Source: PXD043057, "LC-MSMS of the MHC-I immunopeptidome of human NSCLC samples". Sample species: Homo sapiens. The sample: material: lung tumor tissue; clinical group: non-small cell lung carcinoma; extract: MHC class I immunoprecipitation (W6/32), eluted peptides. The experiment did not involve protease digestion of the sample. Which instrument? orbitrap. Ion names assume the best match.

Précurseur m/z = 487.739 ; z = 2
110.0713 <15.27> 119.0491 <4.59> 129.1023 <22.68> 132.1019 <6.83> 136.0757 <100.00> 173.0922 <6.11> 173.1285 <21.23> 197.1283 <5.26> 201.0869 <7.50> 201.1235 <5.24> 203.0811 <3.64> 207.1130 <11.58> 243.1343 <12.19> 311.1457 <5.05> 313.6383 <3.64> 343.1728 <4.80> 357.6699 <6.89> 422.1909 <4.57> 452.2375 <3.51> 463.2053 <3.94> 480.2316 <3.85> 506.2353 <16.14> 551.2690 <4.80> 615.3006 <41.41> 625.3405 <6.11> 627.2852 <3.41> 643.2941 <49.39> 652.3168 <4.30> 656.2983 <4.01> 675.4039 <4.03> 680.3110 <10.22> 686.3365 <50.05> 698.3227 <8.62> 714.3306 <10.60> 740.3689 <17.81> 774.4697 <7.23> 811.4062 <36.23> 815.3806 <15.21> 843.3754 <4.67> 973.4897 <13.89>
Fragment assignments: 132.1019 y1, 625.3405 y5, 740.3689 y6, 811.4062 y7, 506.2353 b4, 643.2941 b5, 714.3306 b6, 357.6699 b6++, 843.3754 b7, 422.1909 b7++, 243.1343 y2-H2O, 313.6383 b5-NH3++, 207.1130 a2, 615.3006 a5, 686.3365 a6, 815.3806 a7, 173.0922 internal AE-CO, 201.0869 internal AE, 343.1728 internal ADR, 480.2316 internal ADRH, 110.0713 Imm-H, 136.0757 Imm-Y
Best match: YADRHAEL
Estimated probability: 99%
Theoretical neutral mass: 973.4617 Da | Intensity explained: 76% | Bond coverage: 7 of 7 | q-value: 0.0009 | Protein: Metastasis-associated protein MTA3 (MTA3, Q9BTC8) | Organism: Homo sapiens | Precursor neutral mass: 973.463 Da